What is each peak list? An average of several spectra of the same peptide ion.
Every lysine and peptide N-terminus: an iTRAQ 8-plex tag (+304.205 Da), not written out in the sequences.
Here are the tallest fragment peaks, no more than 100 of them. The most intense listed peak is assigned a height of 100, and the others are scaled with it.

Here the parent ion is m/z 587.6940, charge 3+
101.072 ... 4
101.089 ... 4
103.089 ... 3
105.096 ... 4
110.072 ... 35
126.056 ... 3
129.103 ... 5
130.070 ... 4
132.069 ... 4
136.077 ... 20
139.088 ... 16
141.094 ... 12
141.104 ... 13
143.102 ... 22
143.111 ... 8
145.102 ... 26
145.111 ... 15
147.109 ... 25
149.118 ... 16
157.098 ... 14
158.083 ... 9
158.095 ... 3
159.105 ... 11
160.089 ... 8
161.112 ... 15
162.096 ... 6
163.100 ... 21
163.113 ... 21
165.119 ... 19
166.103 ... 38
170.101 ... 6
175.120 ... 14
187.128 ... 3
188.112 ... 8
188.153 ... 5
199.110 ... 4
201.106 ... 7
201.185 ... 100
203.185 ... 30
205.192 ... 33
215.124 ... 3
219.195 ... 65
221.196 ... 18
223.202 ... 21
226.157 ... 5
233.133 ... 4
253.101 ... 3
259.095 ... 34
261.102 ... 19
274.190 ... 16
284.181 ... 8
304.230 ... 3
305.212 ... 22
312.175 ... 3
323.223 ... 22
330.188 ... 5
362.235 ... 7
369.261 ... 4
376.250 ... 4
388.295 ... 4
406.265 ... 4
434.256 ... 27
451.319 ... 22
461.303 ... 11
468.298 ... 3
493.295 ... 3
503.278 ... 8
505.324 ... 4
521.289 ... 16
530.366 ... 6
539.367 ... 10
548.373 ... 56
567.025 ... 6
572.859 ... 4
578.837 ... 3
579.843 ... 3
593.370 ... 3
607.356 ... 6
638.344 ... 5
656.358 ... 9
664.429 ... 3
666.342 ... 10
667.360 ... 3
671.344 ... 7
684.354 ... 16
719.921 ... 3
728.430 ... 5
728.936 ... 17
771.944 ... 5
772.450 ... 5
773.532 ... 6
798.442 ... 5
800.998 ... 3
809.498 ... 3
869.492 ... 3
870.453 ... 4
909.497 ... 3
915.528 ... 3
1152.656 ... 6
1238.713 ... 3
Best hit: ESYPKPK
Confidence: firm, 99%
Other candidates: -
Molecular formula: C60[13C]21H133N18[15N]3O21; Intensity explained: 20%; Cleavages seen: 5 of 6; Source protein: Glutamate-pyruvate aminotransferase AlaC (alaC, P77434); Residues: 167-173
Fragment assignments: 136.077 [immonium Y], 305.212 [cleaved tag], 406.265 [a1+], 434.256 [b1+], 451.319 [y1+], 493.295 [a2+], 503.278 [b2-H2O+], 521.289 [b2+], 530.366 [y2-H2O+], 539.367 [y4++], 548.373 [y2+], 607.356 [b5++], 656.358 [a3+], 666.342 [b3-H2O+], 684.354 [b3+]

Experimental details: The sample was taken from Escherichia coli. Peptides were fragmented with HCD.